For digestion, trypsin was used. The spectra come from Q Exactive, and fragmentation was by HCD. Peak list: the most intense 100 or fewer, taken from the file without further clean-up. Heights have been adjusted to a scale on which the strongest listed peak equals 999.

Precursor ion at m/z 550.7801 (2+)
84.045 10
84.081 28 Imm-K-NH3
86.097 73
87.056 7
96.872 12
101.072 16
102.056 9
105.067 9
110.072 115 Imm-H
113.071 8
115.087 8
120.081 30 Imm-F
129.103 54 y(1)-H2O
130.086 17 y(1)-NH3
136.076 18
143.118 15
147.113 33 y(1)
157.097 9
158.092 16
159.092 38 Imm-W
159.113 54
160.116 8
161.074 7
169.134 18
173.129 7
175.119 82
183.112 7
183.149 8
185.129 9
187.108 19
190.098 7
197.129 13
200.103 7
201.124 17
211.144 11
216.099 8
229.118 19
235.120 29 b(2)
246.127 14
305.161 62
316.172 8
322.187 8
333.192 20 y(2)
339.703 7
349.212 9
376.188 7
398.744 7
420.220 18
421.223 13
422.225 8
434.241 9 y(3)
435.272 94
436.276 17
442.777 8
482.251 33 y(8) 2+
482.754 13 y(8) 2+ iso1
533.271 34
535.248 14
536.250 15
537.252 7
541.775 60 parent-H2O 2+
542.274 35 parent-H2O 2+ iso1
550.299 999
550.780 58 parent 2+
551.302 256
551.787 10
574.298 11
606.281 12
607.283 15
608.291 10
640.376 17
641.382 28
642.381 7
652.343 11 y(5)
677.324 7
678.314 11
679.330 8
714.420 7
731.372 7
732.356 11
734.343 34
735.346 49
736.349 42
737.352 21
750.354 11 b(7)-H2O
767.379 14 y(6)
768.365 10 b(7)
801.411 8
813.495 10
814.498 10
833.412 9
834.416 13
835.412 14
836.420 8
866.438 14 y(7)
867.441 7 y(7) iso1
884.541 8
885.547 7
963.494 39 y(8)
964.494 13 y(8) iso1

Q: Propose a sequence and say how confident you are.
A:
1. HPVDFATWK: very high

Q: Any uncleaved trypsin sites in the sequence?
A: Missed sites: 0.

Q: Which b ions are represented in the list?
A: b2 and b7.

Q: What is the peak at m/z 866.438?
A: The ion y(7) gives the peak at m/z 866.438; it corresponds to the last 7 residues (VDFATWK), charge 1+.

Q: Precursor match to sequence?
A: Calculated m/z 550.7798 implies an error of +0.5 ppm.